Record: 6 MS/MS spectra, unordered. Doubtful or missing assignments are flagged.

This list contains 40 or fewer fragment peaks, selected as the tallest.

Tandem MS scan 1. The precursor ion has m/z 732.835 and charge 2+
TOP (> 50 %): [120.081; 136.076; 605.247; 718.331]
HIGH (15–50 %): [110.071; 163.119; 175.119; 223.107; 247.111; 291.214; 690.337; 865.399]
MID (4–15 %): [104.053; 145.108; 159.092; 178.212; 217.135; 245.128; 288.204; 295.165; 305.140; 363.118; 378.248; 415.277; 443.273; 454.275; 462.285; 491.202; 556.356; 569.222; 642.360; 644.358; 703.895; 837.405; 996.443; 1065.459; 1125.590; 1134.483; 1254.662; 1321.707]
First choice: [iTRAQ4plex]-C[Carbamidomethyl]GENLFMSSYL
Estimated confidence: confident
Mods: an iTRAQ 4-plex tag on the N-terminus and carbamidomethylation on C1
Calculated mass: 1463.6547 Da
What each peak is: imm Y at 136.076 | b5 at 718.331 | b4 at 605.247 | imm F at 120.081 | b6 at 865.399 | a5 at 690.337 | imm M at 104.053 | cleaved tag at 145.108 | y2 at 295.165 | a6 at 837.405 | b3 at 491.202 | b7 at 996.443 | b8-H2O at 1065.459 | b1 at 305.140

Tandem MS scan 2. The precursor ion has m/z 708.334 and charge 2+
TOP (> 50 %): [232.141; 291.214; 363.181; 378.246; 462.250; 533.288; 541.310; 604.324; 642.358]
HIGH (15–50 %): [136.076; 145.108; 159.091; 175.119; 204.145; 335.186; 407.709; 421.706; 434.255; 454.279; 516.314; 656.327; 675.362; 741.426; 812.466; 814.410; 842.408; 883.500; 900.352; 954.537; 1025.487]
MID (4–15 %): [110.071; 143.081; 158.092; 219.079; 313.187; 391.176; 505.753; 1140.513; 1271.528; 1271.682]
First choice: [iTRAQ4plex]-MDSYGSDLVER
Estimated confidence: likely
What each peak is: a2 at 363.181 | y1 at 175.119 | cleaved tag at 145.108 | y4 at 516.314 | imm Y at 136.076 | y9 at 1025.487 | b7 at 900.352 | b2 at 391.176 | y1-NH3 at 158.092 | y10 at 1140.513

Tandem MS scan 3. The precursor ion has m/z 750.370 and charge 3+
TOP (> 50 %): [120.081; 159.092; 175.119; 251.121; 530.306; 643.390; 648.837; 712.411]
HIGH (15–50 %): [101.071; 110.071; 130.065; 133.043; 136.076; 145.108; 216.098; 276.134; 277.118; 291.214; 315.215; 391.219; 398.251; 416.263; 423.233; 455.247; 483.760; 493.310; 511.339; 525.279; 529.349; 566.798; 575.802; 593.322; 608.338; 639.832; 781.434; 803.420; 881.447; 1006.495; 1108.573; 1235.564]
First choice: [iTRAQ4plex]-AVTLHDQGTTQWADLSSQF
Estimated confidence: probable
Mods: an iTRAQ 4-plex tag on the N-terminus
Calculated mass: 2248.0882 Da
What each peak is: imm W at 159.092 | b11²⁺ at 648.837 | imm F at 120.081 | y2-H2O at 276.134 | b11-H2O²⁺ at 639.832 | cleaved tag at 145.108 | b10-H2O²⁺ at 575.802 | imm H at 110.071 | y2-NH3 at 277.118 | b6 at 781.434 | b3 at 416.263 | b8²⁺ at 483.760 | b9-H2O²⁺ at 525.279 | internal SQ at 216.098 | b4 at 529.349 | b2 at 315.215 | b7²⁺ at 455.247 | b3-H2O at 398.251 | b6²⁺ at 391.219 | b4-H2O at 511.339 | imm Q at 101.071

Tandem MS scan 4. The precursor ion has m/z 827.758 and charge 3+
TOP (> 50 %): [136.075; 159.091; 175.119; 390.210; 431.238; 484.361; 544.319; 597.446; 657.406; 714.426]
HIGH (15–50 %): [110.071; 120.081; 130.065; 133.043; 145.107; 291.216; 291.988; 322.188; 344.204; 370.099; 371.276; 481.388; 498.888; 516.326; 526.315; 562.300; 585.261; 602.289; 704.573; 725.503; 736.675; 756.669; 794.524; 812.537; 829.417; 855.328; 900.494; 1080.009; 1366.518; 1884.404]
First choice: [iTRAQ4plex]-ILLLQSVAC[Carbamidomethyl]WC[Carbamidomethyl]YLNPDSQR with an M+1 precursor
Estimated confidence: confident
Mods: an iTRAQ 4-plex tag on the N-terminus, carbamidomethylation on C9 and carbamidomethylation on C11
Calculated mass: 2479.2474 Da
What each peak is: imm W at 159.091 | b3 at 484.361 | y1 at 175.119 | y3 at 390.210 | b4 at 597.446 | imm Y at 136.075 | y5 at 602.289 | y5-NH3 at 585.261 | b2 at 371.276 | b6 at 812.537 | b6-H2O at 794.524 | b5 at 725.503 | y7 at 829.417 | imm C(cam) at 133.043

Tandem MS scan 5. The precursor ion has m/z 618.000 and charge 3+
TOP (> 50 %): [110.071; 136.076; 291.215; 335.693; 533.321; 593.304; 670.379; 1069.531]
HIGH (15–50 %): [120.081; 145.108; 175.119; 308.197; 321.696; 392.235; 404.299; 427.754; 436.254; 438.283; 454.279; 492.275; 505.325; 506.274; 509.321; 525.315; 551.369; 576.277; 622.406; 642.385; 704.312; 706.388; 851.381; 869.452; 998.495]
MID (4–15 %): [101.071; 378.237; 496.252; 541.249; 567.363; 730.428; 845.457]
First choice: [iTRAQ4plex]-LFQHIAEYLPSYAR
Estimated confidence: confident
Mods: an iTRAQ 4-plex tag on the N-terminus
Calculated mass: 1850.9801 Da
What each peak is: y5 at 593.304 | b3 at 533.321 | imm H at 110.071 | b4²⁺ at 335.693 | b4 at 670.379 | y9 at 1069.531 | imm Y at 136.076 | imm F at 120.081 | b7²⁺ at 492.275 | y7 at 869.452 | y1 at 175.119 | b5²⁺ at 392.235 | a4 at 642.385 | y8 at 998.495 | b6²⁺ at 427.754 | y5-NH3 at 576.277 | cleaved tag at 145.108 | y6 at 706.388 | a3 at 505.325 | imm Q at 101.071 | y4 at 496.252

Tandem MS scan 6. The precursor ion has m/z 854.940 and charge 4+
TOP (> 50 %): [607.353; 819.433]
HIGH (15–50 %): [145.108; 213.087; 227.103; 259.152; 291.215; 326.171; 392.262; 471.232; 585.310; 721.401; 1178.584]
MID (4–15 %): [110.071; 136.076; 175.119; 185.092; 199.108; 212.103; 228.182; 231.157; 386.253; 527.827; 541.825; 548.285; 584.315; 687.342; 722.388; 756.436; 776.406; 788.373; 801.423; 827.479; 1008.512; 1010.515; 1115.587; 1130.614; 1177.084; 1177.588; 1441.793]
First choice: [iTRAQ4plex]-NPDLLNAC[Carbamidomethyl]N[Deamidated]GLRPEISGK[iTRAQ4plex]PFDPDSQTK[iTRAQ4plex]
Estimated confidence: likely
Other candidates: [iTRAQ4plex]-NPDLLN[Deamidated]AC[Carbamidomethyl]NGLRPEISGK[iTRAQ4plex]PFDPDSQTK[iTRAQ4plex] [unlikely]
What each peak is (top candidate): y6 at 819.433 | y4 at 607.353 | cleaved tag at 145.108 | y1 at 291.215 | b1 at 259.152 | y2 at 392.262 | internal PD at 213.087 | b3 at 471.232 | internal PDL at 326.171 | y9 at 1178.584 | internal PE at 227.103 | b4 at 584.315 | y6-H2O at 801.423 | a1 at 231.157 | internal PE-CO at 199.108 | y18²⁺ at 1130.614 | internal PEISGK[iTRAQ4plex] at 756.436 | internal PD-CO at 185.092

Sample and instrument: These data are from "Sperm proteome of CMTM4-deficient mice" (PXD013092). The specimen is from Mus musculus. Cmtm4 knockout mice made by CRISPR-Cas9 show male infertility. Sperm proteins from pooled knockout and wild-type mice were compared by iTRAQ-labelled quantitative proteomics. Sample details: material: sperm; itraq mix: Cmtm4 knockout and wild type. For digestion, trypsin was used. The instrument was Q Exactive.